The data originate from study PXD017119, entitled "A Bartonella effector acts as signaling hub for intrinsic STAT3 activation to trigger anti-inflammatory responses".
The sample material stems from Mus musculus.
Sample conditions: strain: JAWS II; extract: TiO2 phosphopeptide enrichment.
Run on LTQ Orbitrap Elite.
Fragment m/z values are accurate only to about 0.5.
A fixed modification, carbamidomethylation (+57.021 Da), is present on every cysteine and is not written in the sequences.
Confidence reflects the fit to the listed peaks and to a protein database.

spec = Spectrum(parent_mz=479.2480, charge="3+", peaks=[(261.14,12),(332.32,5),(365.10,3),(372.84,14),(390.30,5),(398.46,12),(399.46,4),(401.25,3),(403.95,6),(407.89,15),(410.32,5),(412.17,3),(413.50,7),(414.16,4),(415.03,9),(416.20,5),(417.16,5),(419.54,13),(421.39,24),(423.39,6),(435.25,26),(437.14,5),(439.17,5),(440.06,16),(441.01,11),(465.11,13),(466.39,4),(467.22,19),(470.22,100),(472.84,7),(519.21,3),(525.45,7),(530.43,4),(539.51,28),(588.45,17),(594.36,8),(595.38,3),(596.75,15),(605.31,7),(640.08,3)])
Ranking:
* RAVVVS[Phospho]PKEENK (90%)
* EKDQRQT[Phospho]PILK (10%)
Elemental formula: C58H103N18O22P | Measured neutral mass: 1434.722 Da | Stretches of unproven order: R1-V5, P7-K8, N11-K12
Fragment assignments for the first candidate:
261.14,y2 +NK
390.30,y3 +E
519.21,y4 +E
372.84,y6++ +PK
525.45,b5
588.45,b10++
594.36,b6-H3PO4
410.32,b8-H3PO4++
539.51,b10-H3PO4++
595.38,b6-H3PO4 M+1